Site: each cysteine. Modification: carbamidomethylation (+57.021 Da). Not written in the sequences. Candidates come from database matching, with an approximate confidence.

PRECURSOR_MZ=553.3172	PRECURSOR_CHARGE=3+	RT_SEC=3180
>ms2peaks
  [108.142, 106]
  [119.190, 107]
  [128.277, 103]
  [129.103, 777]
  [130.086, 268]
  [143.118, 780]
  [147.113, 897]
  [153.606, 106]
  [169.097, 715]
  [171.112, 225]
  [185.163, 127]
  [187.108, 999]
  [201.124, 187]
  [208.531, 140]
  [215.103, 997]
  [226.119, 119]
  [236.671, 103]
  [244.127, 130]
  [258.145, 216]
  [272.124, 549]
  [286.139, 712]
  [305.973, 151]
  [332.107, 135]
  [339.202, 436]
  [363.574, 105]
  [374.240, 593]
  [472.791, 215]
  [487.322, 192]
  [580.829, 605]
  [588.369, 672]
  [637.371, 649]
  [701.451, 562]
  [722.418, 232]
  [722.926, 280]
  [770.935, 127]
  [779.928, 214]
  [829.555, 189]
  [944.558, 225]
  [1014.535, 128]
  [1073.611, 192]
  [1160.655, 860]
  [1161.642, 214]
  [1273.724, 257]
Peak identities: 129.10 = y1-H2O, 130.09 = y1-NH3, 143.12 = internal GI-CO, 147.11 = y1, 171.11 = internal GI, 187.11 = a2, 201.12 = internal LS, 215.10 = b2, 244.13 = a3, 272.12 = b3, 286.14 = internal DGI, 332.11 = internal SED, 374.24 = y4, 472.79 = y9(2+), 487.32 = y5, 580.83 = y11(2+), 588.37 = y6, 637.37 = y12(2+), 701.45 = y7, 722.42 = y14(2+), 722.93 = y14(2+) isotope, 770.94 = y15-H2O(2+), 779.93 = y15(2+), 829.56 = y8, 1073.61 = y10, 1160.66 = y11, 1273.72 = y12
Leading candidate: VDGILSEDKLTIGGIK, probability 99%
PTMs: none | Chemical formula: C73H128N18O25 | Theoretical neutral mass: 1656.9298 Da | Mass error: -0.0 ppm | Matched intensity: 80% | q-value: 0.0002 | Order not shown by the fragments: G13-I15

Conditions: Species sampled: Homo sapiens. The sample: run type: fraction series; material: kidney cortex biopsy, pooled; fraction: gel slice 16. The proteins had been digested by trypsin. The measurements were made on Q Exactive HF.